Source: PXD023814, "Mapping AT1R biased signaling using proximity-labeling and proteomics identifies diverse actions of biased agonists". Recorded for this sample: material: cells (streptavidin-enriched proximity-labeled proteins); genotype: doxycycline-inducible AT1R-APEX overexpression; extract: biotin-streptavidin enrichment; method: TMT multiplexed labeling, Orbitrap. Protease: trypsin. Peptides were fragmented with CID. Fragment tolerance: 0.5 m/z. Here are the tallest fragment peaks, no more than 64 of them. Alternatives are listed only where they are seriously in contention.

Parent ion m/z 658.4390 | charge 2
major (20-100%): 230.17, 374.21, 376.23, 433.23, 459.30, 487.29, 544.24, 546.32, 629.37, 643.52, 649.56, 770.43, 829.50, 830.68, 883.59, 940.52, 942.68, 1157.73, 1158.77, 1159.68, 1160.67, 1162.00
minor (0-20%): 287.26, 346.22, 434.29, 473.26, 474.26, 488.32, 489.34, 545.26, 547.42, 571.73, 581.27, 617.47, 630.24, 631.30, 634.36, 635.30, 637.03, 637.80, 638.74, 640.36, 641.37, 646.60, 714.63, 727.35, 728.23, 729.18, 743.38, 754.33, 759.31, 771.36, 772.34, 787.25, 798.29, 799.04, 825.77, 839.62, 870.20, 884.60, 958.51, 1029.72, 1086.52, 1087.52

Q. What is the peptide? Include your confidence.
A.
1) (tmt)-GSIGLLLGK(tmt) (0.99)

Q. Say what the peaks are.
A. 433.23 [y2]; 649.56 [precursor-H2O 2+]; 546.32 [y3]; 770.43 [b6]; 829.50 [y6]; 544.24 [b4]; 883.59 [b7]; 376.23 [y1]; 374.21 [b2]; 487.29 [b3]; 459.30 [a3]; 942.68 [y7]; 830.68 [y6 isotope]; 940.52 [b8]; 545.26 [b4 isotope]; 884.60 [b7 isotope]; 771.36 [b6 isotope]; 346.22 [a2]; 434.29 [y2 isotope]; 547.42 [y3 isotope]; 488.32 [b3 isotope]; 287.26 [b1]; 1029.72 [y8]

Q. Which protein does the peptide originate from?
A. Angiomotin-like protein 1 (AMOTL1, Q8IY63), residues 827 to 835.

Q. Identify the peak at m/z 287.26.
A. m/z 287.26 represents b1, namely the first residue (G), charge 1+.

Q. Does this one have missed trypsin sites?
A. Zero.